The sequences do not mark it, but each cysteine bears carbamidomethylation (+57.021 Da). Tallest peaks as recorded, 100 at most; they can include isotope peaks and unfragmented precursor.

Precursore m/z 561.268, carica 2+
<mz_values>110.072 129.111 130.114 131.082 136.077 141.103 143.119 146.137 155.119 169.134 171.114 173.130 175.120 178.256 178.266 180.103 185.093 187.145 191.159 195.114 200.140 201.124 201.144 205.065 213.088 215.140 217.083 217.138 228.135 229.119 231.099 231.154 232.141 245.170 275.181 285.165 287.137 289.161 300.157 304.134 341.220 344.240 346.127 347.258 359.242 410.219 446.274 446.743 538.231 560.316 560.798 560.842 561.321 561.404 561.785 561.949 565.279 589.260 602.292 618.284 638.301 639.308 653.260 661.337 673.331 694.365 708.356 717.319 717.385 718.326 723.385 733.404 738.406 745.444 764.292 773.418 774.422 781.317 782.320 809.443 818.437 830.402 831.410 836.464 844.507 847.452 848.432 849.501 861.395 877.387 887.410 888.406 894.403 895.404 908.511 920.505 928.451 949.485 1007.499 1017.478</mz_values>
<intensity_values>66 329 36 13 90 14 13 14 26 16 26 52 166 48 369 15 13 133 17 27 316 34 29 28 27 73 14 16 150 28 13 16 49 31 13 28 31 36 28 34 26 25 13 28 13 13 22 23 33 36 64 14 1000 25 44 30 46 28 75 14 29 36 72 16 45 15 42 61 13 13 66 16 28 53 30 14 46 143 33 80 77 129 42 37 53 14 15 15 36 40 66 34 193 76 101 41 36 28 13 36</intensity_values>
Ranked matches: {"NIIQDTM[Oxidation]DR": 0.99}
Mods: oxidation on M7
Intensity explained: 26%
Backbone bonds with an ion: 5 of 8
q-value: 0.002
Protein: Protein HflK (hflK, Q2K6H0)
Position in protein: 210-218
Observed mass: 1120.521 Da
Residues whose order the peaks leave open: N1-I2, T6-D8
Ions assigned:
175.120 y1
538.231 y4
653.260 y5
781.317 y6
894.403 y7
228.135 b2
341.220 b3
589.260 y5-CH4SO
717.319 y6-CH4SO
764.292 y6-NH3
830.402 y7-CH4SO
200.140 a2
201.144 a2 iso1
718.326 y6-CH4SO iso1
782.320 y6 iso1
831.410 y7-CH4SO iso1
895.404 y7 iso1

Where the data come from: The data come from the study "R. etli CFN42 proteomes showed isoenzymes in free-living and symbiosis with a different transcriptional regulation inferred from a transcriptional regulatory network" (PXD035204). The sample was prepared from Rhizobium etli CFN 42. Conditions of this sample: strain: CFN42; material: bacteroids from root nodules; setting: symbiosis with Phaseolus vulgaris; time: 18 days post-inoculation. Digestion was done with trypsin. MS instrument: LTQ | fragmentation: HCD.